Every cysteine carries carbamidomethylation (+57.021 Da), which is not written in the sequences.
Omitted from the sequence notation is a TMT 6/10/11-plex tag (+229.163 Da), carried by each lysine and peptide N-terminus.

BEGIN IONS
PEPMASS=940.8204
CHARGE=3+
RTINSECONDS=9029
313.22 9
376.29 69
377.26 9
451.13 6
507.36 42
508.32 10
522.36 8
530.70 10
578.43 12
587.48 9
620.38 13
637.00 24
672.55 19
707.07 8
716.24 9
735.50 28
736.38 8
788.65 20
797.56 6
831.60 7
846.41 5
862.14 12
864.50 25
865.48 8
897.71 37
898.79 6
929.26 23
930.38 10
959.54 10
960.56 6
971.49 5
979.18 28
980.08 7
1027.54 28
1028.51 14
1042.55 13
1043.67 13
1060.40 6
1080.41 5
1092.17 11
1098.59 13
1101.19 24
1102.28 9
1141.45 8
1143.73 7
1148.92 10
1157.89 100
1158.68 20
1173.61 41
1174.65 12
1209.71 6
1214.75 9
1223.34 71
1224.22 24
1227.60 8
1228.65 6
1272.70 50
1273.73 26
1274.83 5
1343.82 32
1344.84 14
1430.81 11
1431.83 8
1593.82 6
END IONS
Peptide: WNSTLQTLVASYEAYEDLMK
ID confidence: 0.99
Elemental formula: C122[13C]8H200N26[15N]2O39S
Mass error: -2.3 ppm
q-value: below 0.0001
Source protein: Tyrosine-protein phosphatase non-receptor type 23 (PTPN23, Q9H3S7)
Protein's organism: Homo sapiens
Neutral mass: 2819.439 Da
Fragment annotation:
ion	m/z
y1	376.29
y1 M+1	377.26
y2	507.36
y2 M+1	508.32
b8++	587.48
y3	620.38
b9++	637.00
b10++	672.55
b11-H2O++	707.07
b11++	716.24
y4	735.50
y4 M+1	736.38
b12-H2O++	788.65
b12++	797.56
b5	831.60
y5-H2O	846.41
b13++	862.14
y5	864.50
y5 M+1	865.48
b14++	897.71
b6	959.54
b6 M+1	960.56
b15++	979.18
y6	1027.54
y6 M+1	1028.51
b7-H2O	1042.55
b17-H2O++	1092.17
y7	1098.59
b17++	1101.19
b18++	1157.89
b8	1173.61
b8 M+1	1174.65
y8-H2O	1209.71
b19++	1223.34
y8	1227.60
y8 M+1	1228.65
b9	1272.70
b9 M+1	1273.73
b10	1343.82
b10 M+1	1344.84
b11	1430.81
b11 M+1	1431.83
b12	1593.82

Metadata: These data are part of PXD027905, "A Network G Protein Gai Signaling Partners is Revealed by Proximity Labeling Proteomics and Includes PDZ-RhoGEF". Source species: Homo sapiens. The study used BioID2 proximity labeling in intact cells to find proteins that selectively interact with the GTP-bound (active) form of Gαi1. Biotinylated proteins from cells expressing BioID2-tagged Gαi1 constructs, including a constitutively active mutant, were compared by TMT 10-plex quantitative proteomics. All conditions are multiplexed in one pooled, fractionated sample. enzyme=trypsin. Instrument used: Orbitrap Fusion. Fragmentation used: CID. Expect fragment mass errors of up to 0.5 m/z.